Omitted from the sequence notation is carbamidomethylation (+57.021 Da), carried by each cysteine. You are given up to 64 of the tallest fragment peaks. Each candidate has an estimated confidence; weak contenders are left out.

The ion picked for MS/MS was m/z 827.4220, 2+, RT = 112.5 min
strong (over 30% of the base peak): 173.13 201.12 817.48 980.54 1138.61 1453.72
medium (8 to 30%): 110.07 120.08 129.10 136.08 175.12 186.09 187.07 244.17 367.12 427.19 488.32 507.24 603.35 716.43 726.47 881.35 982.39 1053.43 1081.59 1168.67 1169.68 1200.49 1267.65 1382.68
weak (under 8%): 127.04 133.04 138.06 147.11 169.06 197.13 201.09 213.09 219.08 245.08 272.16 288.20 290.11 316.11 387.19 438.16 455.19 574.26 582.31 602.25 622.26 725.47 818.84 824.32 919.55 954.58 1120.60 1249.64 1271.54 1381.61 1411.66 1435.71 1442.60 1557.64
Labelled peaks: 136.08: Imm-Y, 173.13: a2, 175.12: y1, 187.07: int. AD, 201.12: b2, 244.17: a3, 245.08: int. DE, 272.16: b3, 288.20: y2, 316.11: int. ADE, 387.19: b4, 488.32: y4, 603.35: y5, 716.43: y6, 817.48: y7, 980.54: y8, 1081.59: y9, 1120.60: y10-H2O, 1138.61: y10, 1249.64: y11-H2O, 1267.65: y11, 1382.68: y12, 1435.71: y13-H2O, 1453.72: y13
Peptide: SIADEGTYTLDSILR
Match confidence: 99%
Modified residues: none | Molecular formula: C71H116N18O27 | Calculated mass: 1652.8257 Da | Mass error: +2.2 ppm | Share of listed intensity explained: 61% | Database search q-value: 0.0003 | From protein: Unconventional myosin-Va (MYO5A, G3MZH3) | Residues: 1677-1691 | Taxon: Bos taurus | Order taken from the database: S1-I2, S12-I13

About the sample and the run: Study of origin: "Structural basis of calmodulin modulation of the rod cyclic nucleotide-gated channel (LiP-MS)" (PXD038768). Sample: Bos taurus. Recorded for this sample: material: rod outer segment membranes. For digestion, trypsin was used. The fragmentation method was HCD, and the measurements were made on Orbitrap Exploris 480.